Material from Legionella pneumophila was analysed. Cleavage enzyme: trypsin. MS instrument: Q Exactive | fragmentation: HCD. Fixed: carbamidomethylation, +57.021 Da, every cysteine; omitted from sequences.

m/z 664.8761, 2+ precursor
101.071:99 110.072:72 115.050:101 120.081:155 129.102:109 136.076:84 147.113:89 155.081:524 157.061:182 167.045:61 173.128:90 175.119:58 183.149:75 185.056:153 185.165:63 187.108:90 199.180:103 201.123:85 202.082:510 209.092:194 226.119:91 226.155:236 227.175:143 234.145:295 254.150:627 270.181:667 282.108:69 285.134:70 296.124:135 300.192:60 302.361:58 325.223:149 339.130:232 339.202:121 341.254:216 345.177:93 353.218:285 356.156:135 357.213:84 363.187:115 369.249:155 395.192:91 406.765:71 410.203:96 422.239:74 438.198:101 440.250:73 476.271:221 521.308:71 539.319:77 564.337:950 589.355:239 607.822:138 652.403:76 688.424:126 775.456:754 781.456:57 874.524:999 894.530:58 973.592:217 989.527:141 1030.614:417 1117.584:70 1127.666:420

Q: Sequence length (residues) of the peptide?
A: The peptide has 13 residues.

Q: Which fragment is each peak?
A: 147.113 = y_1; 234.145 = y_2; 363.187 = y_3; 476.271 = y_4; 589.355 = y_5; 688.424 = y_6; 775.456 = y_7; 874.524 = y_8; 973.592 = y_9; 1030.614 = y_10; 1127.666 = y_11; 564.337 = y_11^2; 202.082 = b_2; 356.156 = b_4; 129.102 = y_1-H2O; 345.177 = y_3-H2O; 185.056 = b_2-NH3; 282.108 = b_3-NH3; 339.130 = b_4-NH3; 438.198 = b_5-NH3; 155.081 = int(PG); 187.108 = int(VS); 199.180 = int(IL-CO); 227.175 = int(IL); 254.150 = int(PGV); 300.192 = int(SVI); 353.218 = int(PGVV); 440.250 = int(PGVVS); 539.319 = int(PGVVSV)

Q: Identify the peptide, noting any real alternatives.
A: SNPGVVSVILESK, probability 99%

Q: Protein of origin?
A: peptidoglycan lytic exotransglycosylase (JBJ86_00200, A0AAN5PDT8), residues 186 to 198 (shared; other genes: 3).